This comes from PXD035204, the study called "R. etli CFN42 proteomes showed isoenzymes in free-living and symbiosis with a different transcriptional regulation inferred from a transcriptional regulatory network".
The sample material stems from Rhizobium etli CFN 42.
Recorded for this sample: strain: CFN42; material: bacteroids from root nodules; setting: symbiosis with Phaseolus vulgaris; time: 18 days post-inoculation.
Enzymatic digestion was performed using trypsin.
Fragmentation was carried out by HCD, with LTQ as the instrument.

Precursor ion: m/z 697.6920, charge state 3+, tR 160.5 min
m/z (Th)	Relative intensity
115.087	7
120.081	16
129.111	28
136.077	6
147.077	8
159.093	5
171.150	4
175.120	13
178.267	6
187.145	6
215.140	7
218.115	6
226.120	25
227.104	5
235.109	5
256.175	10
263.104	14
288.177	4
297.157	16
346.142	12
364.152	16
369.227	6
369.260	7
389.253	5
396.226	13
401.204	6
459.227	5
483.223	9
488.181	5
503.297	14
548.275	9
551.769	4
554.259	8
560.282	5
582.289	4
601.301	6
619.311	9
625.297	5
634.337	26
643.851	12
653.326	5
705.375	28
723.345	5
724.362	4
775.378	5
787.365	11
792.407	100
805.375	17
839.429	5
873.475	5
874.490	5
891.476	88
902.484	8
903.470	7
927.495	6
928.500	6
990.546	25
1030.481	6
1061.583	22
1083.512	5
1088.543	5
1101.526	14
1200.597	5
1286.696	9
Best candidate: FDTLAAGEPQAVVSAMNTIR
Match confidence: 99%
Alternatives: nothing close
Modified residues: none
Molecular formula: C90H147N25O30S
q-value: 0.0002
Protein: Transcriptional regulator protein, MarR family (RHE_CH02764, Q2K6K3)
Position in protein: 118-137
Observed mass: 2090.054 Da
Residues whose order the peaks leave open: F1-D2, L4-A5, G7-E8, P9-Q10, T18-I19
Explained peaks: 120.081 = Imm-F, 175.120 = y1, 187.145 = internal TL-CO, 215.140 = internal TL, 226.120 = internal PQ, 227.104 = internal EP, 235.109 = a2, 263.104 = b2, 297.157 = internal PQA, 346.142 = b3-H2O, 364.152 = b3, 389.253 = y3, 396.226 = internal PQAV, 401.204 = internal DTLA, 459.227 = b4-H2O, 503.297 = y4, 548.275 = b5, 601.301 = b6-H2O, 619.311 = b6, 634.337 = y5, 643.851 = y12^2+, 705.375 = y6, 775.378 = y7-NH3, 787.365 = b8-H2O, 792.407 = y7, 805.375 = b8, 891.476 = y8, 990.546 = y9, 1030.481 = b10, 1061.583 = y10, 1083.512 = b11-H2O, 1101.526 = b11, 1200.597 = b12, 1286.696 = y12